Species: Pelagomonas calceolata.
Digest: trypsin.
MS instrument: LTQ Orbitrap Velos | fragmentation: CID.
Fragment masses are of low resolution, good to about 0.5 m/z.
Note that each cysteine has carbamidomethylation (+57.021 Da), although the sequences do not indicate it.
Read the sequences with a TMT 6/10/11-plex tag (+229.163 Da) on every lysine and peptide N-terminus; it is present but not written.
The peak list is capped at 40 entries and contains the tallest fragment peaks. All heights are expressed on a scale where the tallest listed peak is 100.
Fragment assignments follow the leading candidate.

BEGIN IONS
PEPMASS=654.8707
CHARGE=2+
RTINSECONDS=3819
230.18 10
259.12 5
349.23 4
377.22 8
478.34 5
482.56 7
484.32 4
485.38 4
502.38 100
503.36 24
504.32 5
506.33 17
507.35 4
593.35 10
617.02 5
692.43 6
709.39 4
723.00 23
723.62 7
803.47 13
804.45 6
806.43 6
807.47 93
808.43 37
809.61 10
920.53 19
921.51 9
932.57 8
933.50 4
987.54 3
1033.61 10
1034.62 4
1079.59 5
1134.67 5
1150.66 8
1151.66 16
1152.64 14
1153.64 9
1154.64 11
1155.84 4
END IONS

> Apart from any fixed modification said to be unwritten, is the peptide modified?
No modification to report.

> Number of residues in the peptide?
It contains 9 residues.

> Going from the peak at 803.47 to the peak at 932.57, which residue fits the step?
The gap comes to 129.10. The residue that fits is glutamate (E), residue mass 129.04.

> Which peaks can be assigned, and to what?
502.38 -> y4, 803.47 -> y7 +SVD, 932.57 -> y8 +E, 377.22 -> b1 +F, 506.33 -> b2 +E, 593.35 -> b3 +S, 692.43 -> b4 +V, 807.47 -> b5 +D, 920.53 -> b6 +L, 1033.61 -> b7 +L, 1134.67 -> b8 +T, 259.12 -> y2-NH3, 484.32 -> y4-H2O, 349.23 -> a1, 478.34 -> a2, 503.36 -> y4 M+1, 507.35 -> b2 M+1, 804.45 -> y7 M+1, 808.43 -> b5 M+1, 921.51 -> b6 M+1, 933.50 -> y8 M+1, 1034.62 -> b7 M+1

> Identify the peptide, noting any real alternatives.
FESVDLLTR
ID confidence: confident

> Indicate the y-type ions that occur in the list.
y4, y7 and y8.

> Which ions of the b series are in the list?
b1, b2, b3, b4, b5, b6, b7 and b8.